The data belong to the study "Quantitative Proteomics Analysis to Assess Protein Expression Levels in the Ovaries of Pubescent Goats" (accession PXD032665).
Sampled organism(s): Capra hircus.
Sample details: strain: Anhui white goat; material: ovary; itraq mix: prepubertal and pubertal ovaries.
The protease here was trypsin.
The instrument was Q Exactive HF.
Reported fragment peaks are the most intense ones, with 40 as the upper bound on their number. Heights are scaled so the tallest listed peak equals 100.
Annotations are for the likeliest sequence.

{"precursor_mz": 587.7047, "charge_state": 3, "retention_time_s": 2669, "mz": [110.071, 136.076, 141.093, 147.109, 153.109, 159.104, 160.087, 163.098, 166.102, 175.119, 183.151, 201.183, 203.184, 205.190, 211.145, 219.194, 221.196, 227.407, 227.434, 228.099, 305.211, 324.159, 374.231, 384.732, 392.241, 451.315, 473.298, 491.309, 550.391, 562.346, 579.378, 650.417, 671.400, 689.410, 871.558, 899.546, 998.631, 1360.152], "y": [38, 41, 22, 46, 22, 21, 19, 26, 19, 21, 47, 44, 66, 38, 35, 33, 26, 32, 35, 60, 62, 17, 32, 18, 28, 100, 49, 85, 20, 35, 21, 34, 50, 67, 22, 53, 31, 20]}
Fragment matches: 305.21 (whole tag), 392.24 (b(1)), 451.32 (y(1)), 473.30 (b(2)-H2O), 491.31 (b(2)), 562.35 (y(2)-NH3), 579.38 (y(2)), 650.42 (y(3)), 671.40 (b(4)-H2O), 689.41 (b(4)), 899.55 (b(6)), 998.63 (b(7))
Proposed peptide: [iTRAQ8plex]-SVPTPLVIAQK[iTRAQ8plex]
Posterior probability: 99%
PTMs: an iTRAQ 8-plex tag on the N-terminus and an iTRAQ 8-plex tag on K11
Theoretical neutral mass: 1760.1021 Da
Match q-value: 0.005
Order not shown by the fragments: P3-T4, P5-L6